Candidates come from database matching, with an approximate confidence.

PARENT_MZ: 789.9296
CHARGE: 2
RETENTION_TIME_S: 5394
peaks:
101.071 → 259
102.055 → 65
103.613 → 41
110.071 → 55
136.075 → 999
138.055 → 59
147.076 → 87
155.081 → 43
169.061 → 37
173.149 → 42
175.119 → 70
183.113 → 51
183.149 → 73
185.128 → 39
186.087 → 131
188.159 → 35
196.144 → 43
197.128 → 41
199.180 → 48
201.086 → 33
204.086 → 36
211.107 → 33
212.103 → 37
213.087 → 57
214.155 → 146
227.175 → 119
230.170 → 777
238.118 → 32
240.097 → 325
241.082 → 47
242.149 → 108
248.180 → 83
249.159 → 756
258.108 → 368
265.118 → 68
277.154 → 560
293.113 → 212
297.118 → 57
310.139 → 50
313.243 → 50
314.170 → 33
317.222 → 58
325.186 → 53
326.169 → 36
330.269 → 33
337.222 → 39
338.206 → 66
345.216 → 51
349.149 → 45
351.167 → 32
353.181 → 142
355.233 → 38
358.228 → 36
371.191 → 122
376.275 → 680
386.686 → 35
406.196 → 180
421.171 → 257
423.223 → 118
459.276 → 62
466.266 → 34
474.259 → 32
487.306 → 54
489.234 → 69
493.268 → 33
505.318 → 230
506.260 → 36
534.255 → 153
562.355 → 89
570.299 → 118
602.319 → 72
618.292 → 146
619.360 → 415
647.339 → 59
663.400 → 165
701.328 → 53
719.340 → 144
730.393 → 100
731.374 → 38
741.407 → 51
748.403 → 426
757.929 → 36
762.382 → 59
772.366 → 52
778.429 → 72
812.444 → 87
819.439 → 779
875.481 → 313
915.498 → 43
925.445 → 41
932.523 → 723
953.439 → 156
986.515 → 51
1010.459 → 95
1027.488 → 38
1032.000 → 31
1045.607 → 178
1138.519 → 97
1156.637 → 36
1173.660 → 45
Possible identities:
  LYEQILAENEK[+229.1629]: 0.99
PTMs: a TMT 6/10/11-plex tag on K11 | Formula: C68[13C]4H116N15[15N]O23 | Calculated monoisotopic mass: 1577.8504 Da | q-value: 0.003 | Protein match: Protein phosphatase 1 regulatory subunit 12A (Ppp1r12a, Q9DBR7) | Species: Mus musculus | Observed mass: 1577.845 Da | Order taken from the database: L1-Y2
Fragment matches:
101.071 immonium Q
102.055 immonium E
136.075 immonium Y
185.128 int LA
199.180 int IL-CO
201.086 int AE
214.155 int QI-CO
227.175 int IL
230.170 whole tag
240.097 int EQ-H2O
242.149 int QI
249.159 a(2)
258.108 int EQ
265.118 int YE-CO
277.154 b(2)
293.113 int YE
314.170 int LAE
353.181 int EQI-H2O
355.233 int QIL
371.191 int EQI
376.275 y(1)
406.196 b(3)
421.171 int YEQ
487.306 y(2)-H2O
505.318 y(2)
506.260 a(4)
534.255 b(4)
619.360 y(3)
647.339 b(5)
730.393 y(4)-H2O
731.374 y(4)-NH3
748.403 y(4)
819.439 y(5)
915.498 y(6)-NH3
932.523 y(6)
1045.607 y(7)
1156.637 y(8)-NH3
1173.660 y(8)

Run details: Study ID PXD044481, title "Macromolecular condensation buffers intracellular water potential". Origin (species): Mus musculus. Sample details: material: primary lung fibroblasts; tmt channels: control, hypoosmotic, hyperosmotic, low temperature, high temperature (duplicates) mixed in one run. enzyme=trypsin. Run on Q Exactive, fragmented with HCD.